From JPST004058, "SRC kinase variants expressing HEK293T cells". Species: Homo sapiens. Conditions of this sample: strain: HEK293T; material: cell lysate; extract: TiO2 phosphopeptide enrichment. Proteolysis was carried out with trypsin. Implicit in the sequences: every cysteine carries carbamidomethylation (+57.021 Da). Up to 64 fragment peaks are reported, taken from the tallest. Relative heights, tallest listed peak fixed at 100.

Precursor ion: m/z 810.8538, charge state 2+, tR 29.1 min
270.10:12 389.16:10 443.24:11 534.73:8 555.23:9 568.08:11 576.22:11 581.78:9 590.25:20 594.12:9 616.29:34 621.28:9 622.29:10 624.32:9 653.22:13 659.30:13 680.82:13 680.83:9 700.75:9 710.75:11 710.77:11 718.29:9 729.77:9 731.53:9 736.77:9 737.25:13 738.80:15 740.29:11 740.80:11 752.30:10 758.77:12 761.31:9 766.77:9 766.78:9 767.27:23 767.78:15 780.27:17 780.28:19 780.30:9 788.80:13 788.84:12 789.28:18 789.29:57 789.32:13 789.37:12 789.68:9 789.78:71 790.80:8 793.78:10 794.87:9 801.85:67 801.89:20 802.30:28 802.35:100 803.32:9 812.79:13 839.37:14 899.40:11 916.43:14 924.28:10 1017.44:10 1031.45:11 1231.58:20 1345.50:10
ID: EMESIDQY(ph)IERK [fairly high, 90%]
PTMs: phosphorylation on Y8; Calculated monoisotopic mass: 1619.6902 Da; Mass error: +1.7 ppm; Cleavages seen: 4 of 11; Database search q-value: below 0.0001; Taxon: Homo sapiens
Annotation: 802.35 -> parent-NH3++ | 801.85 -> parent-H2O++ | 616.29 -> y9++ | 1231.58 -> y9 | 590.25 -> b5 | 916.43 -> y6 | 680.82 -> y10++ | 1031.45 -> y7 | 899.40 -> y6-NH3